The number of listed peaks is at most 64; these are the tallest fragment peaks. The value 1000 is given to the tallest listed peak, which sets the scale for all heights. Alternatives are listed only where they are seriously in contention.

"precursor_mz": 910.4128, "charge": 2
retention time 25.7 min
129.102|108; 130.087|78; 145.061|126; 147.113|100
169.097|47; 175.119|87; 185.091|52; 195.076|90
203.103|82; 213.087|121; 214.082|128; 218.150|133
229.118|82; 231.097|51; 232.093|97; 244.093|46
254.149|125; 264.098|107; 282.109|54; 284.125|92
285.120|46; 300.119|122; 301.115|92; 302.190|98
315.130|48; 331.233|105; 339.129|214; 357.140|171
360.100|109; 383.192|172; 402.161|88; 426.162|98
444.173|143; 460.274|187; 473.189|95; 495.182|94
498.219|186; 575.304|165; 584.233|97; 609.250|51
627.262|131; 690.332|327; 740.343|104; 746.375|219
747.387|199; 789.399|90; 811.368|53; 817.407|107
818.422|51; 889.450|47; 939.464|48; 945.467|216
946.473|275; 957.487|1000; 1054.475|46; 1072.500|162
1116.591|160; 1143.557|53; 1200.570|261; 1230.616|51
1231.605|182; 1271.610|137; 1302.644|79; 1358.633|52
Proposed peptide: ETSGSSAGADPAVDDELAK
Match probability: 0.99
Elemental formula: C73H118N20O34
Monoisotopic mass: 1818.8119 Da
Precursor mass error: -0.5 ppm
Share of listed intensity explained: 60%
Cleavages seen: 14 of 18
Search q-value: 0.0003
Protein: PspA/IM30 family protein (PTTT1_LOCUS54955, A0A8J9U0R0)
Protein positions: 202-220
Observed mass: 1818.811 Da
Stretches of unproven order: E1-T2, S3-S5, P11-A12
What each peak is: y_1-H2O = 129.102; y_1-NH3 = 130.087; int(SG) = 145.061; y_1 = 147.113; int(PA) = 169.097; a_2 = 203.103; b_2-H2O = 213.087; int(SGS-H2O) = 214.082; y_2 = 218.150; b_2 = 231.097; int(SGS) = 232.093; int(GAD) = 244.093; int(ADP) = 284.125; b_3-H2O = 300.119; int(AGAD) = 315.130; y_3 = 331.233; b_4-H2O = 357.140; int(DDE) = 360.100; int(DPAV) = 383.192; b_5-H2O = 444.173; y_4 = 460.274; int(DDEL) = 473.189; int(PAVDD) = 498.219; y_5 = 575.304; int(PAVDDE) = 627.262; y_6 = 690.332; y_7 = 789.399; y_9-H2O = 939.464; y_9 = 957.487; y_10 = 1072.500; y_11 = 1143.557; y_12 = 1200.570; y_13 = 1271.610; y_14 = 1358.633

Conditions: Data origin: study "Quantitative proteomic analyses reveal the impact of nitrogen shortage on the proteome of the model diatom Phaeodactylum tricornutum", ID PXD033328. The specimen is from Phaeodactylum tricornutum. Recorded for this sample: strain: Pt1 CCMP2561; material: cells; time: 7 days. Proteolysis: trypsin. Instrument: Q Exactive HF (fragmentation by HCD).